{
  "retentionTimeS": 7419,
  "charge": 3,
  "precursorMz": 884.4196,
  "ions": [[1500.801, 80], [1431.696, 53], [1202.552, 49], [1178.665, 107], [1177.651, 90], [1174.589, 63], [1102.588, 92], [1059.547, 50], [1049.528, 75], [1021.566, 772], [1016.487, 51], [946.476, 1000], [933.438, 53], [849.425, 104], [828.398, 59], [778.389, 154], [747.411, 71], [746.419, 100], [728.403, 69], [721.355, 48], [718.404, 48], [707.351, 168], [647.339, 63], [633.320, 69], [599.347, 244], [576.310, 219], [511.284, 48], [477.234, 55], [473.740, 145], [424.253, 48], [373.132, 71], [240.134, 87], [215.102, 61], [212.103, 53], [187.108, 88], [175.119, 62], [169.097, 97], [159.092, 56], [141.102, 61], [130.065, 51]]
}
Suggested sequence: DVSTSLC[+57.0215]GLTWGAEDLPAAMGATTAR (highly likely)
Modified residues: carbamidomethylation on C7
Monoisotopic mass: 2650.2367 Da
Mass error: +0.1 ppm
Share of listed intensity explained: 51%
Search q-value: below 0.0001
Residues whose order the peaks leave open: D1-V2, S3-L9, T10-W11, G12-E14, D15-L16, G21-A25
Assignments:
mz,ion
141.10,PA-CO internal
159.09,immonium W
169.10,PA internal
175.12,y1
187.11,a2
215.10,b2
240.13,PAA internal
473.74,y10++
576.31,y6
707.35,y7
778.39,y8
849.43,y9
933.44,b9
946.48,y10
1174.59,y12
1202.55,b11-H2O
1431.70,y15
Likely interfering peptide: LFTDLGVPPLDPVIDR [z=2] - b4 477.23, y5 599.35, b6 647.34, y9 1021.57, y11 1177.65

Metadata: Cleaved with trypsin. These are HCD spectra acquired on Orbitrap Exploris 480.